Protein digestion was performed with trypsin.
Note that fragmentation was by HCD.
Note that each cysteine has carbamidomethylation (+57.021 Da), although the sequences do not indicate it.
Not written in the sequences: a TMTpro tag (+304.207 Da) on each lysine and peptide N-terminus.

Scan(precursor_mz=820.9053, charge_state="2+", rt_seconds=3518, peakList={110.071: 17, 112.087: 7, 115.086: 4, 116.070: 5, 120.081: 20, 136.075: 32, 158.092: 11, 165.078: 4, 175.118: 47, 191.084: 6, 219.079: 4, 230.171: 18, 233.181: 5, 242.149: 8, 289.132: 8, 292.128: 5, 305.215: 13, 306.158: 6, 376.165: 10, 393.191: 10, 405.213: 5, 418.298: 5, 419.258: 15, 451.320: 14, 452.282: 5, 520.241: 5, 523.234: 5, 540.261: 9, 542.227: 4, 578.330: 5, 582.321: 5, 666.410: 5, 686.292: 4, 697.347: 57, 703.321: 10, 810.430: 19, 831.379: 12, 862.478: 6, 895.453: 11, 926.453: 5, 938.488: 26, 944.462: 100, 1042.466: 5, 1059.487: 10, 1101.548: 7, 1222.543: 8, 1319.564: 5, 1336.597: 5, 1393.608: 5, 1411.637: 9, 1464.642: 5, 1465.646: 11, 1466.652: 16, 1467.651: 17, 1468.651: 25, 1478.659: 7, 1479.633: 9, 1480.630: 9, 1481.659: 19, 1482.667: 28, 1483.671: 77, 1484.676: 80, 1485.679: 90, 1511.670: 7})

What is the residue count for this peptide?
A total of 10 residues.

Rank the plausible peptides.
NYDIQYFSMR (confident, 99%)

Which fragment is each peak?
944.462 is y7, 697.347 is b3, 175.118 is y1, 136.075 is immonium Y, 938.488 is b5, 120.081 is immonium F, 810.430 is b4, 419.258 is b1, 305.215 is tag ion, 831.379 is y6, 158.092 is y1-NH3, 376.165 is y3-NH3, 1059.487 is y8, 703.321 is y5, 393.191 is y3, 540.261 is y4, 242.149 is int IQ, 289.132 is y2-NH3, 1222.543 is y9, 1101.548 is b6, 112.087 is immonium R-NH3, 306.158 is y2, 191.084 is int SM-CO, 1042.466 is y8-NH3, 292.128 is int QY, 523.234 is y4-NH3, 405.213 is int IQY, 926.453 is y7-H2O, 520.241 is int YDIQ, 582.321 is b2, 219.079 is int SM, 686.292 is y5-NH3

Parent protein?
Arginase-2, mitochondrial (ARG2, P78540), residues 211 to 220.